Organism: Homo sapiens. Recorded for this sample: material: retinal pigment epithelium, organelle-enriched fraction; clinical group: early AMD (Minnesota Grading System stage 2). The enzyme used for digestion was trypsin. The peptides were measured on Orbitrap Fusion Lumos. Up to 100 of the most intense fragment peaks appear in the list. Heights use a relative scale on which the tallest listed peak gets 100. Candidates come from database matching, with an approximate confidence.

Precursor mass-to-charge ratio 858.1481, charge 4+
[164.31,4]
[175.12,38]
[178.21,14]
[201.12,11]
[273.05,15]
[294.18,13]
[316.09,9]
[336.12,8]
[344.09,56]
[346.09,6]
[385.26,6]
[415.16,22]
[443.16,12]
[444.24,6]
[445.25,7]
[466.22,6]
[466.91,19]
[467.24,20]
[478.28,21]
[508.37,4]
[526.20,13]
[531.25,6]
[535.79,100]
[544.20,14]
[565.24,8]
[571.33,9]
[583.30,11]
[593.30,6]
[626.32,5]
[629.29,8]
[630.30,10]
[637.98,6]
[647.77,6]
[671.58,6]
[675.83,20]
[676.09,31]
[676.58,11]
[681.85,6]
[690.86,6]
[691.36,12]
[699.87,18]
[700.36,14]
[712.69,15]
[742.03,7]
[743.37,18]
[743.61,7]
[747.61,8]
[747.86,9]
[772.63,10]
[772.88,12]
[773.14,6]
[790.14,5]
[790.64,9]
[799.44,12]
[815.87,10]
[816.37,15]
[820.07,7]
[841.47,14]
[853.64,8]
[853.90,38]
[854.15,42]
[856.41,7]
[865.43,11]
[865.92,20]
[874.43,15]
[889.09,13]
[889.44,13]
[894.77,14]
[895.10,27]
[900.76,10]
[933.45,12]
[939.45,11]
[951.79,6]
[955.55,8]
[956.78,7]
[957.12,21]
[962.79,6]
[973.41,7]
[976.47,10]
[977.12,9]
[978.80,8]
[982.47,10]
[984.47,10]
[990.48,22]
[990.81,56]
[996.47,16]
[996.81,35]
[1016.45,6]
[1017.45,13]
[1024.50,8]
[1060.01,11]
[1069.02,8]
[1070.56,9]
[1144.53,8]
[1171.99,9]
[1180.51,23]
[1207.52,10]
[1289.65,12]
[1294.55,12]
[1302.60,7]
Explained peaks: 175.12: y1, 385.26: y3, 571.33: y4, 799.44: y6, 955.55: y7, 478.28: y7++, 1070.56: y8, 535.79: y8++, 593.30: y9++, 699.87: y11++, 466.91: y11+++, 874.43: y14++, 583.30: y14+++, 712.69: y17+++, 900.76: y22+++, 962.79: y24+++, 996.47: y25+++, 273.05: b2, 344.09: b3, 443.16: b4, 544.20: b5, 973.41: b9, 1207.52: b11, 1294.55: b12, 647.77: b12++, 1016.45: b18++, 1180.51: b21++, 690.86: y11-H2O++, 691.36: y11-NH3++, 865.43: y14-H2O++, 865.92: y14-NH3++, 1060.01: y17-NH3++, 526.20: b5-H2O, 1171.99: b21-NH3++, 316.09: a3, 415.16: a4, 853.64: precursor-H2O++++, 853.90: precursor-NH3++++, 201.12: internal VT, 854.15: precursor-NH3++++ 13C, 996.81: y25+++ 13C
Candidate: C[Pyro-carbamidomethyl]EAVTADSRPHSPQYPHDGRDDREVWPLR
Reliability: 0.75
Other contenders: other (0.25)
Measured neutral mass: 3428.563 Da